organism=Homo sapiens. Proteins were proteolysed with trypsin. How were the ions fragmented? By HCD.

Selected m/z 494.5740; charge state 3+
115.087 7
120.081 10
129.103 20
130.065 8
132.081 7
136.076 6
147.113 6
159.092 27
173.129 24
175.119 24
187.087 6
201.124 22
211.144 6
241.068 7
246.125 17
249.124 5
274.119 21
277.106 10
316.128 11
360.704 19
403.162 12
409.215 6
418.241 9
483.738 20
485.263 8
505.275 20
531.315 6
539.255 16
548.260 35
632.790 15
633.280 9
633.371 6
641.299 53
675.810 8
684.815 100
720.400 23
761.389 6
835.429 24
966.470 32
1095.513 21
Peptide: ISWEMDSKSKDR (confident)
Elemental formula: C62H100N18O22S
Error: +1.4 ppm
Matched intensity: 82%
Protein: Phytanoyl-CoA hydroxylase-interacting protein-like (PHYHIPL, Q96FC7)
Species: Homo sapiens
Measured neutral mass: 1480.700 Da
Marked peaks: 175.12 is y1 | 418.24 is y3 | 505.28 is y4 | 633.37 is y5 | 720.40 is y6 | 360.70 is y6++ | 835.43 is y7 | 966.47 is y8 | 483.74 is y8++ | 1095.51 is y9 | 548.26 is y9++ | 641.30 is y10++ | 684.82 is y11++ | 201.12 is b2 | 409.22 is y7-H2O++ | 539.26 is y9-H2O++ | 632.79 is y10-NH3++ | 675.81 is y11-H2O++ | 173.13 is a2 | 246.13 is int SW-CO | 274.12 is int SW | 316.13 is int WE | 403.16 is int SWE | 159.09 is imm. W